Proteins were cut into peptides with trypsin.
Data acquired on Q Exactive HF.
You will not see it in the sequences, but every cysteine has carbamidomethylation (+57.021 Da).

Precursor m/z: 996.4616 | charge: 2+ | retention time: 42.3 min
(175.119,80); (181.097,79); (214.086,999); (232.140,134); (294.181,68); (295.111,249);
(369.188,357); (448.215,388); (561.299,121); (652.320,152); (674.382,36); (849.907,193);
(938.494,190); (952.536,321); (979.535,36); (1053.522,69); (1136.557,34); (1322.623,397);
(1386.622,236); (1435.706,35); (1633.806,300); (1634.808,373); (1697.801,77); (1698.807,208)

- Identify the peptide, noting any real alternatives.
  FM(ox)PTLGEM(ox)DTYLISEGR (confidence 99%)

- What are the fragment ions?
  - y12-CH4SO, 1322.623
- y4, 448.215
- y15-CH4SO+i, 1634.808
- y15-CH4SO, 1633.806
- b2, 295.111
- y12, 1386.622
- y8, 938.494
- y2, 232.140
- y5, 561.299
- y1, 175.119
- y15, 1697.801
- y9, 1053.522
- y6, 674.382
- y13-CH4SO, 1435.706
- y10-CH4SO, 1136.557